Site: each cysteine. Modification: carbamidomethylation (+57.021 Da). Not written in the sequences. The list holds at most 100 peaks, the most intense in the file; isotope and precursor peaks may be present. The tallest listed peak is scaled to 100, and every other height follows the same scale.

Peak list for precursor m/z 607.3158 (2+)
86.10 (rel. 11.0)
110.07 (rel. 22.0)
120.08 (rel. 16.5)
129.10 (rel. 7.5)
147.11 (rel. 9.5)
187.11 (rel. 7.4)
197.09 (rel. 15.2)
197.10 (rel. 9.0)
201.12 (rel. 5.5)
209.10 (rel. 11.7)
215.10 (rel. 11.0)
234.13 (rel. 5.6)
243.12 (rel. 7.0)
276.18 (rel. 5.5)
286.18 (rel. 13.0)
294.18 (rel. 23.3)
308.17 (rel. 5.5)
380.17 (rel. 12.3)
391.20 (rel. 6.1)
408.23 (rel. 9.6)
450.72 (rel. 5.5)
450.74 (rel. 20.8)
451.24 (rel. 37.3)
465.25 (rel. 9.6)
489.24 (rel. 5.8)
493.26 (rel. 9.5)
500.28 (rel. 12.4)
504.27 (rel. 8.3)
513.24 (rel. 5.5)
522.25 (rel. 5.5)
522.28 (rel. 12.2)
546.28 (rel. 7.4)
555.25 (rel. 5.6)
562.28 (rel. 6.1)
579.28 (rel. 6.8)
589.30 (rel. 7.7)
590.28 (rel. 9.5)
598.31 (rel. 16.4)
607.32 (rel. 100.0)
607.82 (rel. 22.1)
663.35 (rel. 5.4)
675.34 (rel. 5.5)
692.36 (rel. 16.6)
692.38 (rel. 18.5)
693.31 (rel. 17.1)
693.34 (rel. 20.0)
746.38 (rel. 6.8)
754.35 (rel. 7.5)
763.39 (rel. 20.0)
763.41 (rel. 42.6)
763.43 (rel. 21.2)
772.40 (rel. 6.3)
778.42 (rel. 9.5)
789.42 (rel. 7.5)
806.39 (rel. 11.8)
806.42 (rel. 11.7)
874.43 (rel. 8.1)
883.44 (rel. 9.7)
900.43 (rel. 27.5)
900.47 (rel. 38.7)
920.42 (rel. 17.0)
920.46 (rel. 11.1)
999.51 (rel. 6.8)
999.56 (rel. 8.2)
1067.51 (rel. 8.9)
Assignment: [Acetyl]-TAVHAGNINFK
Estimated probability: 99%
Close rivals: none close
PTMs: acetylation on the N-terminus; Formula: C54H84N16O16; Precursor error: -6.6 ppm; Share of listed intensity explained: 65%; Protein's organism: Homo sapiens; Neutral mass: 1212.617 Da; Order not shown by the fragments: T1-A2
Peak identities:
86.10 immonium L/I
110.07 immonium H
120.08 immonium F
129.10 y(1)-H2O
147.11 y(1)
187.11 a(2)
209.10 internal HA
215.10 b(2)
286.18 a(3)
294.18 y(2)
380.17 internal HAGN
391.20 y(3)-NH3
408.23 y(3)
450.74 y(8)²⁺
451.24 b(4)
500.28 y(9)²⁺
504.27 b(5)-H2O
522.28 b(5)
579.28 b(6)
598.31 precursor-H2O²⁺
607.32 precursor²⁺
607.82 precursor²⁺ 13C
675.34 y(6)-NH3
692.38 y(6)
693.34 b(7)
746.38 y(7)-NH3
763.41 y(7)
778.42 a(8)
806.42 b(8)
883.44 y(8)-NH3
900.47 y(8)
920.46 b(9)
1067.51 b(10)

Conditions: organism=Homo sapiens. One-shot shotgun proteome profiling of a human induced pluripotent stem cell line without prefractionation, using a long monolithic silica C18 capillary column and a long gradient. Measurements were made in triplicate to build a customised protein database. Recorded for this sample: strain: 201B7 induced pluripotent stem cell line (passage 32); material: cell lysate tryptic digest. Digestion protease: trypsin. Acquisition instrument: TripleTOF 5600.